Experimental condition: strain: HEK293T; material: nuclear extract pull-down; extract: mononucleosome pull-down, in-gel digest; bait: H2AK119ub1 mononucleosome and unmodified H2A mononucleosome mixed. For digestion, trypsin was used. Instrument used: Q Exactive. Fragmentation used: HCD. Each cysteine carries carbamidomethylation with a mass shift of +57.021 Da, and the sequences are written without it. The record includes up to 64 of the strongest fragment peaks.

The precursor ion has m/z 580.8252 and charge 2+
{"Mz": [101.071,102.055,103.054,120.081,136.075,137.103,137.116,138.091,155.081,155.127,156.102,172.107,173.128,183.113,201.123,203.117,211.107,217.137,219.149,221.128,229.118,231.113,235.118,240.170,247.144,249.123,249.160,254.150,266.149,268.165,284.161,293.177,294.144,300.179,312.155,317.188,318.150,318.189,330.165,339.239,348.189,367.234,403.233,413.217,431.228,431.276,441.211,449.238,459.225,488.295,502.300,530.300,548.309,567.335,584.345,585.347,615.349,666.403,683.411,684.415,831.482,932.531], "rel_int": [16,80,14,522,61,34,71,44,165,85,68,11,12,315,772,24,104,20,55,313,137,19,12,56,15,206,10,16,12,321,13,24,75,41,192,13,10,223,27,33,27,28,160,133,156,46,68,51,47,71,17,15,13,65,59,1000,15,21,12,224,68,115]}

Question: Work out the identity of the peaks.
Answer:
155.127  y1
318.189  y2
431.276  y3
488.295  y4
585.347  y5
293.177  y5^2
684.415  y6
831.482  y7
932.531  y8
229.118  b2
330.165  b3
137.116  y1-18
300.179  y2-18
211.107  b2-18
312.155  b3-18
459.225  b4-18
102.055  a1
201.123  a2
155.081  int PG
219.149  int FV-28
221.128  int TF-28
231.113  int TF-18
247.144  int FV
249.123  int TF
254.150  int VPG
268.165  int PGL
348.189  int VTF
367.234  int VPGL
431.228  int PGLY
120.081  Imm-F
136.075  Imm-Y

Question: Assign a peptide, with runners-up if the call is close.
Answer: EVTFVPGLYK(+8.01)
Certainty: high

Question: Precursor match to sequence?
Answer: Expected m/z 580.8257; deviation -0.9 ppm.

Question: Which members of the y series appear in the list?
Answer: y1, y2, y3, y4, y5, y6, y7 and y8.

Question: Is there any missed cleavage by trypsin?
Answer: The peptide contains none.

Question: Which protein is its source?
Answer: DNA topoisomerase 2-alpha (TOP2A, P11388), residues 74 to 83 (shared; other genes: 1).